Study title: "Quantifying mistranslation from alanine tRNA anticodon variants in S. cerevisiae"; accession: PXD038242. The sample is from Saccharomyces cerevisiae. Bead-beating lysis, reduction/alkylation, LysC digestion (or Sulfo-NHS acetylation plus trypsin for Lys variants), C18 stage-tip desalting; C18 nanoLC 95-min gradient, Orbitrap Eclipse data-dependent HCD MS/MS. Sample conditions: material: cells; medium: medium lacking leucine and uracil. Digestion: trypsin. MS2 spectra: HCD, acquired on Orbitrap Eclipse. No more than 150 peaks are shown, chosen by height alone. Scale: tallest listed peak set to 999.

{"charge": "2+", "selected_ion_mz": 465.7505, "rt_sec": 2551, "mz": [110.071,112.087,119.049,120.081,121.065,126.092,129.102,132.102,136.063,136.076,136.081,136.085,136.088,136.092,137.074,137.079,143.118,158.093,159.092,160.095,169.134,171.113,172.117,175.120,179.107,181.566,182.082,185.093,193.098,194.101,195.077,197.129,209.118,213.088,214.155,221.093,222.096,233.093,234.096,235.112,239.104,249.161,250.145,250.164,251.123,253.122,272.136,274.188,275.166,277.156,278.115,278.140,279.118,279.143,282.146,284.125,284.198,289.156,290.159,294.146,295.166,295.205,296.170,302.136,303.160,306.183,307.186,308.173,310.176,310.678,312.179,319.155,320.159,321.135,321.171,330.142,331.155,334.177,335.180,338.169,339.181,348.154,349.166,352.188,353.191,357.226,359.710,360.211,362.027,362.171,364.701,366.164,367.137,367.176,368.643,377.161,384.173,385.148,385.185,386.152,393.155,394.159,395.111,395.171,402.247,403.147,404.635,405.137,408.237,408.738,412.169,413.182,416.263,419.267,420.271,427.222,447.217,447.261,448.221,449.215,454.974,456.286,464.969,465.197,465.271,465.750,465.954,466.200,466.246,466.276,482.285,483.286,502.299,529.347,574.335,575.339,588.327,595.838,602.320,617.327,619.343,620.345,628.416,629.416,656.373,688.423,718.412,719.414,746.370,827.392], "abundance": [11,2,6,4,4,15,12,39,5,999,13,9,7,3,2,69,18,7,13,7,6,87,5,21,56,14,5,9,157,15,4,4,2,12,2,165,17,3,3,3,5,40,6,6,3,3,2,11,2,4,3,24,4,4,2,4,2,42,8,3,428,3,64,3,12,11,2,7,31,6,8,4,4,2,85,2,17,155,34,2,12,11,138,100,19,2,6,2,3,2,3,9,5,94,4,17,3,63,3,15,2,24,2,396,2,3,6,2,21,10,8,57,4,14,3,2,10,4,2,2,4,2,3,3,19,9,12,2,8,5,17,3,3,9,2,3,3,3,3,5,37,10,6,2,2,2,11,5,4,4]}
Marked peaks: y1 175.120, y2 312.179, y3 482.285, y4 619.343, y4²⁺ 310.176, y5 718.412, y5²⁺ 359.710, y6²⁺ 408.237, b2 213.088, b4 449.215, y1-NH3 158.093, y4-NH3 602.320, b2-H2O 195.077, b3-H2O 294.146, a2 185.093, prec²⁺ 465.750, imm. H 110.071, imm. R-NH3 112.087, imm. K(ac)-NH3 126.092, imm. K(ac) 143.118, y4²⁺ 13C 310.678, y5²⁺ 13C 360.211, y6²⁺ 13C 408.738, y3 13C 483.286, y4 13C 620.345, y5 13C 719.414
Candidate: DPVHK[+42.0106]HR, highly likely, 85%
Modified residues: acetylation on K5
Chemical formula: C40H63N15O11
Theoretical neutral mass: 929.4831 Da
Precursor error: +3.5 ppm
Matched intensity: 7%
Bond coverage: 6 of 6
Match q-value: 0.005
Protein: Large ribosomal subunit protein eL15A (RPL15A, P05748)
Precursor neutral mass: 929.486 Da
Termini: one end was not made by the enzyme